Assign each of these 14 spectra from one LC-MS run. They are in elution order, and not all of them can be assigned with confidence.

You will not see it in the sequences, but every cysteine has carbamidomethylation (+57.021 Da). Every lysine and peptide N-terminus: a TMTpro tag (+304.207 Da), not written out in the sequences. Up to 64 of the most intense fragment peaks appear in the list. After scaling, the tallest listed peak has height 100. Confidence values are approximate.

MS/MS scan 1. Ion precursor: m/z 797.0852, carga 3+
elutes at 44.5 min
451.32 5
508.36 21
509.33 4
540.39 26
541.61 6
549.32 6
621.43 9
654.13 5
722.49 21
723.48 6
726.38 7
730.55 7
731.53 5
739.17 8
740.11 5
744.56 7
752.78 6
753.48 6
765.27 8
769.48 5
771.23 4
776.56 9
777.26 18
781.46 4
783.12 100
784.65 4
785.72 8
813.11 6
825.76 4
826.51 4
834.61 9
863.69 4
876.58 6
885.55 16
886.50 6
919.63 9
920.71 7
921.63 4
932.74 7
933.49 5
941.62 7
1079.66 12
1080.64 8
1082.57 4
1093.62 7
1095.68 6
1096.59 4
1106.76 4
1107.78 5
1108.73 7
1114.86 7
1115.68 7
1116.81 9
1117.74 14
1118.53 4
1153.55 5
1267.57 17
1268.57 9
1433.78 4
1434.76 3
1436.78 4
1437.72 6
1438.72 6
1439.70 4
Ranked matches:
1. EDAANNYAR(cit)GHYTIGK	fairly high
Interpreted peaks: 451.32 (y1), 508.36 (y2), 509.33 (y2+i), 540.39 (y7(2+)), 549.32 (b2), 621.43 (y3), 722.49 (y4), 723.48 (y4+i), 834.61 (b12(2+)), 885.55 (y5), 886.50 (y5+i), 919.63 (b6), 941.62 (b14(2+)), 1079.66 (y7), 1080.64 (y7+i), 1082.57 (b7), 1153.55 (b8)

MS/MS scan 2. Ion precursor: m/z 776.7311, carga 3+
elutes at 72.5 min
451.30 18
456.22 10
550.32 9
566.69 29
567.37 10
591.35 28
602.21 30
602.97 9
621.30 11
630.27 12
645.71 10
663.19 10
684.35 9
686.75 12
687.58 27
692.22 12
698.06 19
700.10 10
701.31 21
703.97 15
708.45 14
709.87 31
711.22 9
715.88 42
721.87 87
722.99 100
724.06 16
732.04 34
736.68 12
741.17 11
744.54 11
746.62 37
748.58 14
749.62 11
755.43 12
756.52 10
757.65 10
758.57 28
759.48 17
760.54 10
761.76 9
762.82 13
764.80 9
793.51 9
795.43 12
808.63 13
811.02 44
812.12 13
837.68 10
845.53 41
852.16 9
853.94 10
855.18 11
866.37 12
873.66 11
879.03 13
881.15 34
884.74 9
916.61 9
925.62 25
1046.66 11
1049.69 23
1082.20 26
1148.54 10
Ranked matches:
1. TVQTAAANAASTAASSAAQNAF	low
Interpreted peaks: 550.32 (y5), 621.30 (y6), 708.45 (y7), 722.99 (b13-H2O(2+)), 732.04 (b13(2+)), 795.43 (y8), 811.02 (b15(2+)), 845.53 (b16-H2O(2+)), 866.37 (y9), 881.15 (b17-H2O(2+)), 925.62 (b18(2+)), 1046.66 (b20(2+)), 1082.20 (b21(2+))

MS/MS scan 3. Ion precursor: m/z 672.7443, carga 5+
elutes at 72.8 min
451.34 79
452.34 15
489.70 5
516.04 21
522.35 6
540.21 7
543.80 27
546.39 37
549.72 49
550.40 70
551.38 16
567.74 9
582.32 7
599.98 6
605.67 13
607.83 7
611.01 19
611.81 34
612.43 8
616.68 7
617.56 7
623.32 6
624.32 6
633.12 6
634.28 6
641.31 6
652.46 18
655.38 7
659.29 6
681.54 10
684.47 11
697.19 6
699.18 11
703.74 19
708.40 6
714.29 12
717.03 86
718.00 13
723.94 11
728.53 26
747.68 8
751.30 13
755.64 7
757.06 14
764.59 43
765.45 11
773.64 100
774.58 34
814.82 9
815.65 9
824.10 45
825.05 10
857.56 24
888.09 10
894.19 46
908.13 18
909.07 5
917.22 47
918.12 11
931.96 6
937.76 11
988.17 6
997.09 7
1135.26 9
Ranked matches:
1. AYHEQLSVAEITN(deam)ACFEPANQMVK	fairly high
Interpreted peaks: 451.34 (y1), 452.34 (y1+i), 546.39 (y7(2+)), 550.40 (y2), 551.38 (y2+i), 611.01 (y8(2+)), 652.46 (b9(2+)), 681.54 (y3), 684.47 (y9(2+)), 717.03 (b10(2+)), 773.64 (b11(2+)), 824.10 (b12(2+)), 857.56 (y12(2+)), 908.13 (y13(2+) or b14-H2O(2+)), 917.22 (b14(2+)), 997.09 (b15(2+)), 1135.26 (b17(2+))

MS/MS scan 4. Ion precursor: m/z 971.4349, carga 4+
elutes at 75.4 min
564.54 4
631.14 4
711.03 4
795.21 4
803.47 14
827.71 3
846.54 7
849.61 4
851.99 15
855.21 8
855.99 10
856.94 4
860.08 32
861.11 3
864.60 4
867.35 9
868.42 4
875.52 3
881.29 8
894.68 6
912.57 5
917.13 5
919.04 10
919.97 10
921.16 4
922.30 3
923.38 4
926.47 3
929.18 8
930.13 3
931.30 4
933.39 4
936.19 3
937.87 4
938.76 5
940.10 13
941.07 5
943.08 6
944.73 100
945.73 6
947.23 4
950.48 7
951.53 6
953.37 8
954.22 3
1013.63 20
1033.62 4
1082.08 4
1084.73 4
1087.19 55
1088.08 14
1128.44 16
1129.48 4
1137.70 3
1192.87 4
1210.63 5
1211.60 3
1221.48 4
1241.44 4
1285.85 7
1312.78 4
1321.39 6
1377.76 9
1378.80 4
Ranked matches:
1. QTFTGHESDINAICFFPNGEAICTGSDDASCR at M+1	fairly high
Interpreted peaks: 803.47 (b12(2+)), 860.08 (b13(2+)), 867.35 (y8), 868.42 (y8+i), 919.97 (y17-H2O(2+)), 940.10 (b14(2+)), 1013.63 (b15(2+)), 1087.19 (b16(2+)), 1128.44 (y10), 1129.48 (y10+i), 1241.44 (y11), 1377.76 (b22(2+))

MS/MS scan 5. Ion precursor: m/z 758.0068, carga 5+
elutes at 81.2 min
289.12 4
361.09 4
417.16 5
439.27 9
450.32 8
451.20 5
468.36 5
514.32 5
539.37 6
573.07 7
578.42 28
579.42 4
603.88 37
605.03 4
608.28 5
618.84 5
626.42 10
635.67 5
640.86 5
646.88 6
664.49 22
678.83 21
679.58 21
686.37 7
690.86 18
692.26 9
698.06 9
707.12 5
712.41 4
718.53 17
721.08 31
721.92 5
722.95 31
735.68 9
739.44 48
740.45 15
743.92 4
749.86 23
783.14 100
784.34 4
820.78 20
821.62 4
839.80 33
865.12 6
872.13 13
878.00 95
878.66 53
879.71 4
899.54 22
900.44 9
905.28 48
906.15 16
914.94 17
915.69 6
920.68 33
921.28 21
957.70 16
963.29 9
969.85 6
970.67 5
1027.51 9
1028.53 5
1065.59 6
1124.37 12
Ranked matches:
1. YASICQQN(deam)GIVPIVEPEILPDGDHDLKR	fairly high
Interpreted peaks: 468.36 (b1), 539.37 (b2), 573.07 (y7(2+)), 578.42 (b7(2+)), 608.28 (b3-H2O), 626.42 (b3), 664.49 (b9(2+)), 678.83 (y9(2+)), 721.08 (b10(2+)), 735.68 (y10(2+)), 739.44 (b4), 740.45 (b4+i), 749.86 (y17(3+)), 783.14 (y18(3+)), 820.78 (y19(3+)), 839.80 (y20(3+)), 878.00 (y21(3+)), 899.54 (b5), 900.44 (b5+i), 905.28 (y13(2+)), 920.68 (y22(3+)), 963.29 (y23(3+)), 969.85 (y14(2+)), 1027.51 (b6), 1028.53 (b6+i), 1124.37 (y17(2+))

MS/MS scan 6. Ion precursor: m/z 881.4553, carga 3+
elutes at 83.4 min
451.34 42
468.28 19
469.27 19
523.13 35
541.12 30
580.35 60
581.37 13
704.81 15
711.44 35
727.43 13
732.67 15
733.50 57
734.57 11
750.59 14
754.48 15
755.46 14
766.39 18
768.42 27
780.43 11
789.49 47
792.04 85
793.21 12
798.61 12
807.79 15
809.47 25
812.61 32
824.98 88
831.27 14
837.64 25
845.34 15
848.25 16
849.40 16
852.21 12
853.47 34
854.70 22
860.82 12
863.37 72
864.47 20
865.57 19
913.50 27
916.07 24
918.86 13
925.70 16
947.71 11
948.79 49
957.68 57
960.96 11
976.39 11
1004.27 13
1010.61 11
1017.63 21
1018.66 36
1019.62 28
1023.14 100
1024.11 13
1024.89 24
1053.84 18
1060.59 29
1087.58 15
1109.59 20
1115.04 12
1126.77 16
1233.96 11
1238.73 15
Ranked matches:
1. DAGAEYVVESTGVFTTMEK	fairly high
Interpreted peaks: 451.34 (y1), 580.35 (y2), 581.37 (y2+i), 711.44 (y3), 733.50 (b12-H2O(2+)), 792.04 (b13(2+)), 812.61 (y4), 913.50 (y5), 916.07 (b15(2+)), 957.68 (b16-H2O(2+)), 1010.61 (b7), 1023.14 (b17-H2O(2+)), 1060.59 (y6), 1087.58 (b18-H2O(2+)), 1109.59 (b8), 1238.73 (b9)

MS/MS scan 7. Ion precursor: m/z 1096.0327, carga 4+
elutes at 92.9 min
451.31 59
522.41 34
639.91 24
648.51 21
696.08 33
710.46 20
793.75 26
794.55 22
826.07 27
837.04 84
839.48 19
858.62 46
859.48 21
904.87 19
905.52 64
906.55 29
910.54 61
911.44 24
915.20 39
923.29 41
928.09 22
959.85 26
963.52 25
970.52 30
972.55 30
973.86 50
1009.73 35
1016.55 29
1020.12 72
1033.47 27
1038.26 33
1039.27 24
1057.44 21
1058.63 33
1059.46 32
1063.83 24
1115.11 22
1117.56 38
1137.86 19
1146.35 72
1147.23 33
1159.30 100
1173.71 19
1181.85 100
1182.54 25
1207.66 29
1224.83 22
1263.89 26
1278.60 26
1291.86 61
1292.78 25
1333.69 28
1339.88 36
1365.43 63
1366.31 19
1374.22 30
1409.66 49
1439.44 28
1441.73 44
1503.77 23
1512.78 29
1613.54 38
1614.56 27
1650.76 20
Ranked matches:
1. NEEDIGAGDQGLM(ox)FGYATDETEECMPLTIVLAHK at M+2	fairly high
Interpreted peaks: 451.31 (y1), 648.51 (y9(2+)), 826.07 (b13(2+)), 858.62 (y12(2+)), 905.52 (b5), 906.55 (b5+i), 910.54 (y21(3+)), 923.29 (y13(2+)), 928.09 (b15(2+)), 959.85 (y22(3+)), 1016.55 (b7-NH3 or y24(3+)), 1033.47 (b7), 1038.26 (y15(2+)), 1146.35 (y17(2+)), 1159.30 (y29(3+)), 1181.85 (y18(2+)), 1291.86 (y20(2+)), 1333.69 (b10), 1365.43 (y21(2+)), 1503.77 (b12), 1650.76 (b13)

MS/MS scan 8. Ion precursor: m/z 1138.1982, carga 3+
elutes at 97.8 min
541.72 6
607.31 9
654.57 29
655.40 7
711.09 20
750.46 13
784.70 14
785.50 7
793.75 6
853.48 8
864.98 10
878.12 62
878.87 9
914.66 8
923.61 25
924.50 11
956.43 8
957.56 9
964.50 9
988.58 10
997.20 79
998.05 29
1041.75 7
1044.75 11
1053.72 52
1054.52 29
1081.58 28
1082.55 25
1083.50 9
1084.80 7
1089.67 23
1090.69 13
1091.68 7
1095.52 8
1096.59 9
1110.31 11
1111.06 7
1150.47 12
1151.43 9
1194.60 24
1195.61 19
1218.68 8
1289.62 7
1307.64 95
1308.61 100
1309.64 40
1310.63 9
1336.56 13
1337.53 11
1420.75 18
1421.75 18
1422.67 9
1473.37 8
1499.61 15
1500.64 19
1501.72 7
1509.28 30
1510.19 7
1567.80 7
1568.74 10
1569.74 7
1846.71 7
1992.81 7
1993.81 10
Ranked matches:
1. VDSDDQWGEYSCVFLPEPMGTANIQLH	fairly high
Interpreted peaks: 607.31 (y5-NH3), 654.57 (y12(2+)), 711.09 (y13(2+)), 750.46 (b10(2+)), 784.70 (y14(2+)), 793.75 (b11(2+)), 853.48 (y8), 923.61 (b13(2+)), 957.56 (y17(2+)), 964.50 (b6), 997.20 (b14(2+)), 1044.75 (b15-H2O(2+)), 1053.72 (b15(2+)), 1081.58 (y10), 1150.47 (b7), 1151.43 (b7+i), 1307.64 (y12), 1308.61 (a9 or b20(2+)), 1336.56 (b9), 1337.53 (b9+i), 1420.75 (y13), 1421.75 (y13+i), 1499.61 (b10), 1567.80 (y14), 1568.74 (b11-H2O), 1992.81 (b14), 1993.81 (b14+i)

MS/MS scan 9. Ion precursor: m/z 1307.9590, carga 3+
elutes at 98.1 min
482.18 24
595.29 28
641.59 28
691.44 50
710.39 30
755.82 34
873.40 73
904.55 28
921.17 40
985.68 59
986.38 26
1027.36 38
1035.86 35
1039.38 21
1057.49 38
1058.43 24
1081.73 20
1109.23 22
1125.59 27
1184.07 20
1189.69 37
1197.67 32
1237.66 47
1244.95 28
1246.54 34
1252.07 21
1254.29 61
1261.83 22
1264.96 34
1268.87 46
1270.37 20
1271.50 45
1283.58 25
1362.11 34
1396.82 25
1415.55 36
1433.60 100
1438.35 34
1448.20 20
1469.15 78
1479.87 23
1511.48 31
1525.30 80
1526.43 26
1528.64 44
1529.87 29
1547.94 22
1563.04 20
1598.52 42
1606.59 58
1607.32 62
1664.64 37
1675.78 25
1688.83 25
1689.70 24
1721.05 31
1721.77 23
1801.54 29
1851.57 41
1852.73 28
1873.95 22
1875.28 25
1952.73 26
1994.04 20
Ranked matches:
1. NATLSIHQLVENTDETYCIDNEALYDICFR	high
Interpreted peaks: 482.18 (y3), 595.29 (y4), 691.44 (b10(2+)), 710.39 (y5), 755.82 (b11(2+)), 873.40 (y6), 904.55 (b6), 921.17 (b14(2+)), 985.68 (b15(2+)), 986.38 (y7), 1035.86 (b16(2+)), 1039.38 (y8-H2O), 1057.49 (y8), 1058.43 (y8+i), 1197.67 (b18(2+)), 1254.29 (b19(2+)), 1271.50 (y20(2+)), 1283.58 (y10-NH3), 1415.55 (y11), 1433.60 (b22(2+)), 1469.15 (b23(2+)), 1525.30 (b24(2+)), 1528.64 (y12), 1606.59 (b25(2+)), 1664.64 (b26(2+)), 1688.83 (y13), 1689.70 (y13+i), 1721.05 (b27(2+)), 1851.57 (y14), 1852.73 (y14+i), 1952.73 (y15)

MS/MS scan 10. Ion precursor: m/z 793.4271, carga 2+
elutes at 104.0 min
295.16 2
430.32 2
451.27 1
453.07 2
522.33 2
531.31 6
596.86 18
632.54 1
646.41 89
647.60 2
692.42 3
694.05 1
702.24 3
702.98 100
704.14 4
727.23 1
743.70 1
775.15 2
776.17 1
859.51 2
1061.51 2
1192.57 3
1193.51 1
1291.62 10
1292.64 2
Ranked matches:
1. LAQELSDMVIY	fairly high
Interpreted peaks: 295.16 (y2), 596.86 (b8(2+)), 859.51 (b5), 1061.51 (b7), 1192.57 (b8), 1193.51 (b8+i), 1291.62 (b9), 1292.64 (b9+i)

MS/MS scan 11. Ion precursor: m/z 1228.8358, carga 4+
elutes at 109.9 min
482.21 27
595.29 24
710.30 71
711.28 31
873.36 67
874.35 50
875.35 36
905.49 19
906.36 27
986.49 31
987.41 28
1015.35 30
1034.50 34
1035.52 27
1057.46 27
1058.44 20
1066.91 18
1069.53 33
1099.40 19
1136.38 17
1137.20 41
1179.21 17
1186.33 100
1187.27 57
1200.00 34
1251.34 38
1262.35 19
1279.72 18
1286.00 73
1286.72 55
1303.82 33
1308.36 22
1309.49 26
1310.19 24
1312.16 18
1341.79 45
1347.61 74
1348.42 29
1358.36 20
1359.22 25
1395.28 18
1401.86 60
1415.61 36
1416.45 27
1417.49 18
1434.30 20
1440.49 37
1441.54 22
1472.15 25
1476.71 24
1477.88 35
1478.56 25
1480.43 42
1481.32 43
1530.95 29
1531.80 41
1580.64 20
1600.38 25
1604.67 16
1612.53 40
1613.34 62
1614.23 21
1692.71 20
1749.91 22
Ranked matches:
1. VSDTVVEPYNATLSIHQLVENTDETYCIDN(deam)EALYDICFR	low
2. VSDTVVEPYN(deam)ATLSIHQLVENTDETYCIDNEALYDICFR	very low
3. VSDTVVEPYNATLSIHQLVEN(deam)TDETYCIDNEALYDICFR	very low
4. VSDTVVEPYNATLSIHQ(deam)LVENTDETYCIDNEALYDICFR	very low
Localization is not certain.
Interpreted peaks under the best match: 482.21 (y3), 595.29 (y4), 710.30 (y5), 711.28 (y5+i), 873.36 (y6), 905.49 (b6), 986.49 (y7), 1034.50 (b7), 1035.52 (b7+i), 1057.46 (y8), 1058.44 (y8+i), 1099.40 (y17(2+)), 1186.33 (b19(2+) or y9), 1312.16 (y21-H2O(2+)), 1358.36 (b22(2+)), 1415.61 (b23(2+)), 1480.43 (b24(2+)), 1530.95 (b25(2+)), 1580.64 (b12), 1612.53 (b26(2+)), 1692.71 (b27(2+))

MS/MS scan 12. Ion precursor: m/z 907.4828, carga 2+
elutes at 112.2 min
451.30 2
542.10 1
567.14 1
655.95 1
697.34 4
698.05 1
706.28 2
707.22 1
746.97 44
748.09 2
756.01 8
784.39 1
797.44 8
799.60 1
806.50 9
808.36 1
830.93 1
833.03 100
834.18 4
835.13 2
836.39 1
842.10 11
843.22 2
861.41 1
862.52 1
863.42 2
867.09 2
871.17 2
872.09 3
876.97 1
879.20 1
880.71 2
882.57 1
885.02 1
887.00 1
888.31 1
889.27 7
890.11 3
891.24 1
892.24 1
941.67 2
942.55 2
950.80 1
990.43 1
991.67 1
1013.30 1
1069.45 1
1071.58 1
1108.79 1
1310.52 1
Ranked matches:
1. YTPEEIAMATVTAL	low
Interpreted peaks: 706.28 (y7)

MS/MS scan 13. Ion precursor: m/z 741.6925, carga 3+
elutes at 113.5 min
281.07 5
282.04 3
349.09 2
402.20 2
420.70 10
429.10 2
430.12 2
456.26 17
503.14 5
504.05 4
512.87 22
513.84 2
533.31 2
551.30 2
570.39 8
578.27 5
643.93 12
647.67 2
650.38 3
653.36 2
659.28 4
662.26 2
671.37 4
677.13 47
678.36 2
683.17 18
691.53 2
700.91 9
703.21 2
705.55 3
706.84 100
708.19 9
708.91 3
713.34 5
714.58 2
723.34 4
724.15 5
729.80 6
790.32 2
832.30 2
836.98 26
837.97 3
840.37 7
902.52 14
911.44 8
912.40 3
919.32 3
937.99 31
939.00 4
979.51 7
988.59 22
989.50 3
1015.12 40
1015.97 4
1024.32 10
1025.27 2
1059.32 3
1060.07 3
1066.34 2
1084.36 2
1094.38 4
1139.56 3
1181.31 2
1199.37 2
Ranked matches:
1. LCYVALDFEQEMATAAS	fairly high
Interpreted peaks: 349.09 (y4), 420.70 (b4(2+)), 456.26 (b5(2+)), 512.87 (b6(2+)), 570.39 (b7(2+)), 578.27 (b2), 643.93 (b8(2+)), 662.26 (y7-H2O), 708.19 (b9(2+)), 713.34 (a3), 723.34 (b3-H2O), 790.32 (y8-H2O), 836.98 (b11(2+)), 840.37 (b4), 902.52 (b12(2+)), 911.44 (b5), 912.40 (b5+i), 919.32 (y9-H2O), 937.99 (b13(2+)), 979.51 (b14-H2O(2+)), 988.59 (b14(2+)), 1015.12 (b15-H2O(2+)), 1024.32 (b15(2+)), 1084.36 (y10), 1139.56 (b7)

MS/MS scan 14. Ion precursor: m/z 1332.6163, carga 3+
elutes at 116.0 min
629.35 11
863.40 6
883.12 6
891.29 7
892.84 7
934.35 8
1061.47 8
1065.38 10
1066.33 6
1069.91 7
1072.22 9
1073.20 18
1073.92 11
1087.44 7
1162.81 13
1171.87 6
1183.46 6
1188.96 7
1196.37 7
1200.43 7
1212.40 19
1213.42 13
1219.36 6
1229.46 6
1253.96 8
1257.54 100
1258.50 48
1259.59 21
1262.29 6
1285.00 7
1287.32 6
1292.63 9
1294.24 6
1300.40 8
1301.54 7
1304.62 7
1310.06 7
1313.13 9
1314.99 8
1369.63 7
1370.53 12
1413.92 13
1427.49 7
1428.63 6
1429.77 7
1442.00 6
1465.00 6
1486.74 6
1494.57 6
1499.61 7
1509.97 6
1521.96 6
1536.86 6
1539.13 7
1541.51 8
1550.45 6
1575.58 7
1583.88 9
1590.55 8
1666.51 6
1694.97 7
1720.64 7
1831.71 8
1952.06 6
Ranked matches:
1. AAGDDEAMFIDENFCTALEYGLPPTAGWGMGIDR at M+1	fairly high
Interpreted peaks: 629.35 (y12(2+)), 863.40 (b6), 891.29 (y8), 934.35 (b7), 1065.38 (b8), 1066.33 (b8+i), 1073.92 (y20-H2O(2+)), 1212.40 (b9), 1257.54 (y12), 1258.50 (y12+i), 1313.13 (b21(2+)), 1369.63 (b22(2+)), 1370.53 (y13), 1427.49 (y14), 1428.63 (y14+i), 1590.55 (y15)

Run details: Biological source: Homo sapiens. Recorded for this sample: material: retina (macular punch inferior to fovea); mixed in multiplex: post-mortem interval 12 h and 18 h, 7 donors; fraction: high pH fraction 24% acetonitrile. Proteins were subjected to digestion with trypsin. MS instrument: Orbitrap Eclipse | fragmentation: CID. The fragment scans are low resolution (about ±0.5 m/z).